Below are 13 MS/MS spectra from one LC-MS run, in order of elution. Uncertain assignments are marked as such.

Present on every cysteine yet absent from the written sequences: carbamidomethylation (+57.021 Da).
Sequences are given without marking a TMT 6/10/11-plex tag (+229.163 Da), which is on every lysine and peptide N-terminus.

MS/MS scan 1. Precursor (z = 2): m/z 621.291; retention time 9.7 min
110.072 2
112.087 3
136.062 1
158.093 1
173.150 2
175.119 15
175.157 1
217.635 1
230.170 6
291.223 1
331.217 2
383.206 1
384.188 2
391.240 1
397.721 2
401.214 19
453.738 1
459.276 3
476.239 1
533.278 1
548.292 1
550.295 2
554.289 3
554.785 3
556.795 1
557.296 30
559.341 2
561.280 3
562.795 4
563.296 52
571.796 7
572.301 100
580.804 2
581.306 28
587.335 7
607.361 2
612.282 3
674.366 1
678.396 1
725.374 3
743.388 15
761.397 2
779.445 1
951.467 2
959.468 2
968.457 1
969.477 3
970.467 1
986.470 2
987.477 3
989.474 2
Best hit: TQQSS(+79.97)PER
Match probability: 0.85
Peak identities: immonium R-NH3 at 112.09 | y1-NH3 at 158.09 | y1 at 175.12 | cleaved tag at 230.17 | b1 at 331.22 | y3-H2O at 383.21 | y3-NH3 at 384.19 | y3 at 401.21 | b2 at 459.28 | a3 at 559.34 | parent-H3PO4++ at 572.30 | b3 at 587.34 | parent-H2O++ at 612.28 | b4 at 674.37 | b5-H3PO4 at 743.39 | b7-H3PO4 at 969.48

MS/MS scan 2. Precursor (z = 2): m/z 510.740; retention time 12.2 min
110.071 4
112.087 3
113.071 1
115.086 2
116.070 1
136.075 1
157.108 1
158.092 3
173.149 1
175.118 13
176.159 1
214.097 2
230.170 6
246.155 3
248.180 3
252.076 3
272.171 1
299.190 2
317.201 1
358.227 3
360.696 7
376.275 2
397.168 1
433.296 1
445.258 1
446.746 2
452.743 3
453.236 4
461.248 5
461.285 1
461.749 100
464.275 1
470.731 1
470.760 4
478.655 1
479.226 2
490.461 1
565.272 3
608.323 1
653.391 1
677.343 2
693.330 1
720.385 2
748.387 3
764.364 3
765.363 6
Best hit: FSGS(+79.97)SAR
Match probability: 0.25
Lower-ranked matches: FSGSS(+79.97)AR 0.20
The doubt is over which residue is modified.
Peak identities for the leading candidate: immonium R-NH3 at 112.09 | y1-H2O at 157.11 | y1-NH3 at 158.09 | y1 at 175.12 | cleaved tag at 230.17 | y2 at 246.16 | parent-H3PO4++ at 461.75 | b2 at 464.28 | b5-H3PO4 at 677.34 | b6-H3PO4 at 748.39

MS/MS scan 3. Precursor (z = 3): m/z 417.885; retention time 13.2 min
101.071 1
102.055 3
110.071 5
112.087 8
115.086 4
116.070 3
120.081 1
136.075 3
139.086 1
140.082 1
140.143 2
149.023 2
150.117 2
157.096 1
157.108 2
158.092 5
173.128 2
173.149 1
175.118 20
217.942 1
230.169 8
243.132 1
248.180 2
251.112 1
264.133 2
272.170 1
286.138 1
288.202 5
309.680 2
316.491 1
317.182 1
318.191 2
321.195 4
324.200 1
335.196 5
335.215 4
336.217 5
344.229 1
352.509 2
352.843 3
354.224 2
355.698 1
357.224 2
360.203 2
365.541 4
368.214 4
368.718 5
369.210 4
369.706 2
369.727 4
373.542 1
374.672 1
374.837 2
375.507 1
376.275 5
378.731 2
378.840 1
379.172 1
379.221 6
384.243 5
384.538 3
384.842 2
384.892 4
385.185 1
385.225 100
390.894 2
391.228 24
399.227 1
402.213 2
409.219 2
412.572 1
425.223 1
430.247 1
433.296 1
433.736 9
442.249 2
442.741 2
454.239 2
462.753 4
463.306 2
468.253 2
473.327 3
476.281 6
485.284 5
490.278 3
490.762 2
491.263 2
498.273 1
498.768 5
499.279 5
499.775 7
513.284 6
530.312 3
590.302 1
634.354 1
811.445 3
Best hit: PGERQS(+79.97)IR
Match probability: 0.85
Peak identities: immonium Q at 101.07 | immonium E at 102.06 | immonium R-NH3 at 112.09 | y1-H2O at 157.11 | y1-NH3 at 158.09 | y1 at 175.12 | cleaved tag at 230.17 | y2 at 288.20 | y5-H3PO4++ at 321.20 | b4++ at 335.20 | y3-H3PO4 at 357.22 | b2 at 384.24 | parent-H3PO4+++ at 385.23 | b5++ at 399.23 | b6-H3PO4++ at 433.74 | b7-H3PO4++ at 490.28 | b3 at 513.28

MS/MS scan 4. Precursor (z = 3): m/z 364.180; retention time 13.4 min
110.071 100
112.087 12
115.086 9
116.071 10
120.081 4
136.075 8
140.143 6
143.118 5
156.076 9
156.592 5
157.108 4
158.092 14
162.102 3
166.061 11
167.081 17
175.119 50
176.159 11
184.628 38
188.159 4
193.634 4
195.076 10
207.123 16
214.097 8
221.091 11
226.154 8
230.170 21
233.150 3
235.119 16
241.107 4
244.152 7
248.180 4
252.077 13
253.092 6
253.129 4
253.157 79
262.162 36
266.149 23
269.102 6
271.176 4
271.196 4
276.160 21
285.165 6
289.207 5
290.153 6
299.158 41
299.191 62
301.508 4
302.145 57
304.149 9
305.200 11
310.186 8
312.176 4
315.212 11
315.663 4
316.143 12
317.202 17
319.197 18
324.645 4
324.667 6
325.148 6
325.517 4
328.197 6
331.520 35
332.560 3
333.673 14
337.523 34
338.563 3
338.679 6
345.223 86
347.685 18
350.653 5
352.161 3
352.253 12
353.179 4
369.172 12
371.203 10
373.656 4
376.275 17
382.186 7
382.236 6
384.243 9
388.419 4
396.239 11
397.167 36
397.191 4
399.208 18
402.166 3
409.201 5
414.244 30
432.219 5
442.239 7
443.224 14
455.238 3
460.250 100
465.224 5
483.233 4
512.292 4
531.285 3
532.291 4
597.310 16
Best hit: S(+79.97)PHTPSR
Match probability: 0.25
Peak identities: immonium H at 110.07 | immonium R-NH3 at 112.09 | y1-H2O at 157.11 | y1-NH3 at 158.09 | y1 at 175.12 | cleaved tag at 230.17 | y5-H2O++ at 290.15 | y5++ at 299.16 | b3++ at 316.14 | parent-H3PO4+++ at 331.52 | y6-H2O++ at 338.68 | y6++ at 347.69 | a1 at 369.17 | b2-H3PO4 at 396.24 | b1 at 397.17 | y4-H2O at 442.24 | y4-NH3 at 443.22 | y4 at 460.25 | y5 at 597.31

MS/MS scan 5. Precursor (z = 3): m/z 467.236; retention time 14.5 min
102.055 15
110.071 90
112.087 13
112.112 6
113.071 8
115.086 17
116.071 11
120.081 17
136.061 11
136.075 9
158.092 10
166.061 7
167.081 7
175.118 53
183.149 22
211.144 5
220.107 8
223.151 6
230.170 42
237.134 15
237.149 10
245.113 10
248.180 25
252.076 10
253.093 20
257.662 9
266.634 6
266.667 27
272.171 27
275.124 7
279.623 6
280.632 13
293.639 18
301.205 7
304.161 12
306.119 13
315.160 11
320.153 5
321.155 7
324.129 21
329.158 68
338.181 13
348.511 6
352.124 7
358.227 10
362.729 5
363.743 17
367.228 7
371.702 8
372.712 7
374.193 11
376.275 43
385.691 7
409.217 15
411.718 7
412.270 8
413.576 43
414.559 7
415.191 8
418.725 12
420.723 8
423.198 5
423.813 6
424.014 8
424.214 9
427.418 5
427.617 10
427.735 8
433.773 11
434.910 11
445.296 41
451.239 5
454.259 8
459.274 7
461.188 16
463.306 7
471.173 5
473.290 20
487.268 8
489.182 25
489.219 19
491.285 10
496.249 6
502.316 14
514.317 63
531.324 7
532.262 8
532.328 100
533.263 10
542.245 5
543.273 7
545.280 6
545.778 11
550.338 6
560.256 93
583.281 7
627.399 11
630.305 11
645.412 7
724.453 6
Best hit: SHS(+79.97)VAISAYR
Match probability: 0.40
Peak identities: immonium H at 110.07 | immonium R-NH3 at 112.09 | immonium Y at 136.08 | y1-NH3 at 158.09 | y1 at 175.12 | cleaved tag at 230.17 | y2-NH3 at 321.16 | y2 at 338.18 | y3 at 409.22 | b2 at 454.26 | y4 at 496.25 | y9++ at 542.25

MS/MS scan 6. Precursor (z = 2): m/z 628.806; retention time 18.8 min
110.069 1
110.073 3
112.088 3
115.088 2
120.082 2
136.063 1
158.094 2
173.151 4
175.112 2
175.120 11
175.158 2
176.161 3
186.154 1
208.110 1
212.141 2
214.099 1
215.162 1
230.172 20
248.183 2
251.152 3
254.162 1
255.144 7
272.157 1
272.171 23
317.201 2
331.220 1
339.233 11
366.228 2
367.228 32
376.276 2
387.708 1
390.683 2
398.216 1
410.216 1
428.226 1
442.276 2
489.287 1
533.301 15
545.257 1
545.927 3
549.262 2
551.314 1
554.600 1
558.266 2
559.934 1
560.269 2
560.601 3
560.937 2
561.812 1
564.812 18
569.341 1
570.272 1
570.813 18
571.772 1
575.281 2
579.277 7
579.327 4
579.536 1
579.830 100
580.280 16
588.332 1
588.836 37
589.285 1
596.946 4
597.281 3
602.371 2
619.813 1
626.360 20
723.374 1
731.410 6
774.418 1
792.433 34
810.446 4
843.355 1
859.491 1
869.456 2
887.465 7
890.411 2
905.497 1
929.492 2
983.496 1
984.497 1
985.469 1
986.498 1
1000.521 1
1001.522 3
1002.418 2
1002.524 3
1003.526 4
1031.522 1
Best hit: TSALESS(+79.97)PR
Match probability: 0.55
Lower-ranked matches: TSALES(+79.97)SPR 0.05
The doubt is over which residue is modified.
Peak identities for the leading candidate: immonium R-NH3 at 112.09 | y1-NH3 at 158.09 | y1 at 175.12 | cleaved tag at 230.17 | y2-H2O at 254.16 | y2-NH3 at 255.14 | y2 at 272.17 | b1 at 331.22 | y4-H3PO4 at 428.23 | b3 at 489.29 | parent-H3PO4++ at 579.83 | b4 at 602.37 | parent-H2O++ at 619.81 | b5 at 731.41 | b7-H3PO4 at 887.47

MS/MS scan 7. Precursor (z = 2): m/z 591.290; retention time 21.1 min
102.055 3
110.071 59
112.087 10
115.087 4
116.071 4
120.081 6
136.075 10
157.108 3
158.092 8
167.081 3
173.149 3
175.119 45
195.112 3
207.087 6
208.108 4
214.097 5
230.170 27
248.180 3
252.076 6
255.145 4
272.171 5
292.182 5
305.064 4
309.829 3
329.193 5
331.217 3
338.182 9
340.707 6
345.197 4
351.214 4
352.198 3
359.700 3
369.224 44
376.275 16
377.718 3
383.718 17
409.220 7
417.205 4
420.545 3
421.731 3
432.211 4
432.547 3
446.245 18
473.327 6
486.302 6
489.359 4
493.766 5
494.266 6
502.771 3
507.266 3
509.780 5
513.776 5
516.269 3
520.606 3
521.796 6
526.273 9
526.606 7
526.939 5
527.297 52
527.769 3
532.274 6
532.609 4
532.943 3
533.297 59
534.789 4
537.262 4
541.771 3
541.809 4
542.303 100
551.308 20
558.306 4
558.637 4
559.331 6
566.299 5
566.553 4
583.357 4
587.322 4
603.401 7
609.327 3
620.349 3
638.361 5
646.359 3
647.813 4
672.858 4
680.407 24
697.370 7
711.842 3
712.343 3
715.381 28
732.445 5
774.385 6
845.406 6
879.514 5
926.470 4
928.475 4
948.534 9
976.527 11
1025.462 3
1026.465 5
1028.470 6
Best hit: TDLSS(+79.97)PPR
Match probability: 0.90
Peak identities: immonium R-NH3 at 112.09 | y1-H2O at 157.11 | y1-NH3 at 158.09 | y1 at 175.12 | cleaved tag at 230.17 | y2-NH3 at 255.15 | y2 at 272.17 | b1 at 331.22 | y3-H2O at 351.21 | y3-NH3 at 352.20 | y3 at 369.22 | b2 at 446.25 | parent-H3PO4++ at 542.30 | b3 at 559.33 | y6-H3PO4 at 638.36 | b4 at 646.36 | b5-H3PO4 at 715.38

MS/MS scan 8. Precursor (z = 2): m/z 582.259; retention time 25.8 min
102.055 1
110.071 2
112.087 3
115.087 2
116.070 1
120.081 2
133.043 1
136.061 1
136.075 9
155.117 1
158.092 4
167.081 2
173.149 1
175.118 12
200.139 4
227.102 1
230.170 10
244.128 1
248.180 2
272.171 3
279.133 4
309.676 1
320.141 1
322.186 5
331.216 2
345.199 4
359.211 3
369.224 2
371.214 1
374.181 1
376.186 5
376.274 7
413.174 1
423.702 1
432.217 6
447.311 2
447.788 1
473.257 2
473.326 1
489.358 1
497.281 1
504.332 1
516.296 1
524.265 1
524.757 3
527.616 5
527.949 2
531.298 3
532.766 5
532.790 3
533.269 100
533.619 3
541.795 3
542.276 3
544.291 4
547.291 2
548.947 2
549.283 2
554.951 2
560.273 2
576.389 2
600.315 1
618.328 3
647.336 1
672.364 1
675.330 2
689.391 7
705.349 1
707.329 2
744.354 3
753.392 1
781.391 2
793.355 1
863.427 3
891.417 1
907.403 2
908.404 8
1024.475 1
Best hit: ENAMS(+79.97)FR
Match probability: 0.80
Peak identities: immonium E at 102.06 | immonium R-NH3 at 112.09 | immonium F at 120.08 | y1-NH3 at 158.09 | y1 at 175.12 | cleaved tag at 230.17 | y2 at 322.19 | a1 at 331.22 | b1 at 359.21 | b2 at 473.26 | a3 at 516.30 | parent-H3PO4++ at 533.27 | b3 at 544.29 | a4 at 647.34 | b4 at 675.33 | y6-H3PO4 at 707.33 | b5-H3PO4 at 744.35 | b6-H3PO4 at 891.42

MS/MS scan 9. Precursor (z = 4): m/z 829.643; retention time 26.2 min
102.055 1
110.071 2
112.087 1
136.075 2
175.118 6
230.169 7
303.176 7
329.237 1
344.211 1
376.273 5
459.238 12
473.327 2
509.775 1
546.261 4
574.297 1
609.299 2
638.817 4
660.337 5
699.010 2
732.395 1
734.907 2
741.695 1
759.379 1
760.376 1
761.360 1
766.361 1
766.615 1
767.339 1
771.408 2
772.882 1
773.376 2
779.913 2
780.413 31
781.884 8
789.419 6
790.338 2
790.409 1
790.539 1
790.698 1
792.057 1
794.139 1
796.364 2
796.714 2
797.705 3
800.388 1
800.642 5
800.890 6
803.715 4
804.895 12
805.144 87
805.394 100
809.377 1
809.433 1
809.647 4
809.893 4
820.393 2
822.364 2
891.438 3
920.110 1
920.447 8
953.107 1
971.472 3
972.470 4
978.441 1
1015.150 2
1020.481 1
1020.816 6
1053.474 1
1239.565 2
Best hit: NDPLAS(+79.97)GEEDKETDEEKDNEQR
Match probability: 0.90
Lower-ranked matches: NDPLASGEEDKET(+79.97)DEEKDNEQR 0.05
The doubt is over which residue is modified.
Peak identities for the leading candidate: immonium E at 102.06 | immonium R-NH3 at 112.09 | y1 at 175.12 | cleaved tag at 230.17 | y2 at 303.18 | b1 at 344.21 | b2 at 459.24 | y6++ at 509.78 | y4 at 546.26 | y7++ at 574.30 | y8++ at 638.82 | y12+++ at 660.34 | y14+++ at 741.70 | y16+++ at 803.72 | parent-H3PO4++++ at 805.14 | parent-H3PO4++++ isotope at 805.39 | b6-H3PO4 at 809.43 | y20+++ at 953.11 | b14-H3PO4++ at 971.47 | b10-H3PO4 at 1239.57

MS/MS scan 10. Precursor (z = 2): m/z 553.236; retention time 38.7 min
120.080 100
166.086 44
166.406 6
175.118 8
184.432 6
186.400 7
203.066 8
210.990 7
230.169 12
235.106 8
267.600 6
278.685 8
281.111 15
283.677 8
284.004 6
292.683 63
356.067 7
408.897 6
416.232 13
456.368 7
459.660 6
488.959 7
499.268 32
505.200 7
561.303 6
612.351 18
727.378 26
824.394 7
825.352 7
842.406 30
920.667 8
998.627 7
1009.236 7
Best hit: ADT(+79.97)LDDF
Match probability: 0.90
Peak identities: immonium F at 120.08 | y1 at 166.09 | cleaved tag at 230.17 | y2 at 281.11 | b2 at 416.23 | b3-H3PO4 at 499.27 | b4-H3PO4 at 612.35 | b5-H3PO4 at 727.38 | b5 at 825.35 | b6-H3PO4 at 842.41

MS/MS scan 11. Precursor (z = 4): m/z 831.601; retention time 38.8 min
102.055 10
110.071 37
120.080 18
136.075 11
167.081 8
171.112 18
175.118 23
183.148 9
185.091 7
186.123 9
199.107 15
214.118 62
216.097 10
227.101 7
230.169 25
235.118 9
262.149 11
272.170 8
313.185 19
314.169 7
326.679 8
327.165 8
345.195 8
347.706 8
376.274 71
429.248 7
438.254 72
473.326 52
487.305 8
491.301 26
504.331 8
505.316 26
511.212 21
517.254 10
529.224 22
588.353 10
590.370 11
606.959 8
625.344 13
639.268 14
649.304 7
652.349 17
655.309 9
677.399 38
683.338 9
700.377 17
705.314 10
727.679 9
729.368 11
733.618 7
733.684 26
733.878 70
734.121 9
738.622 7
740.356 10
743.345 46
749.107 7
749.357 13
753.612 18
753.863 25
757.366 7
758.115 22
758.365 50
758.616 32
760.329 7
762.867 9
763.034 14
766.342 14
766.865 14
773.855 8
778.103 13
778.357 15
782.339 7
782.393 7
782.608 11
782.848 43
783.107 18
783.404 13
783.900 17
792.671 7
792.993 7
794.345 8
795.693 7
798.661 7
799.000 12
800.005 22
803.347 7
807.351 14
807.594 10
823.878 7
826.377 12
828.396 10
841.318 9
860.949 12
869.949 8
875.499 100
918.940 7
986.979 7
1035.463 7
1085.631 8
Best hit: no reliable match

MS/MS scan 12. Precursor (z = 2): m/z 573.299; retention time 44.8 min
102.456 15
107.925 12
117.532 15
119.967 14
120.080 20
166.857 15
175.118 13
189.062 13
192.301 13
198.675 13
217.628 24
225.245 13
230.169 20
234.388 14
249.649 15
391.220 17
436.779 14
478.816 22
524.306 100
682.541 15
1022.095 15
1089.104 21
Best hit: unknown

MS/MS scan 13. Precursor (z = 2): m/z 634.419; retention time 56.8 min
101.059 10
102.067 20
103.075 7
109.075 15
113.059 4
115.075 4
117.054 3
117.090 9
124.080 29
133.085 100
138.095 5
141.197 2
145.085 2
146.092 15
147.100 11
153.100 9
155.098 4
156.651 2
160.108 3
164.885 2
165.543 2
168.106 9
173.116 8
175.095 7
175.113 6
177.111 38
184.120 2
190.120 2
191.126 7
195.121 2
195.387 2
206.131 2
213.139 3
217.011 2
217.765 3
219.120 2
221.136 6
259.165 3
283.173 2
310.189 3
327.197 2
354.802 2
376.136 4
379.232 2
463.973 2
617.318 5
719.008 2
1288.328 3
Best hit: no confident match

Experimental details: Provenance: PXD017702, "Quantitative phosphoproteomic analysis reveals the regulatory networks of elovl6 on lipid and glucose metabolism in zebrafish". Sample source (organism): Danio rerio. The study asks how loss of the fatty acid elongase elovl6 rewires lipid and glucose metabolism in zebrafish liver. Livers of wild-type and elovl6 knockout fish (three fish pooled per sample, three samples per genotype) were analysed by transcriptomics, TMT proteomics and TMT phosphoproteomics. These runs are high-pH fractions of one TMT-labelled, phosphopeptide-enriched pool holding both genotypes. Sample details: material: liver; extract: IMAC phosphopeptide enrichment; tmt mix: wild type and elovl6 knockout livers. The peptides result from digestion with trypsin. The fragmentation method was HCD, and the measurements were made on Q Exactive Plus.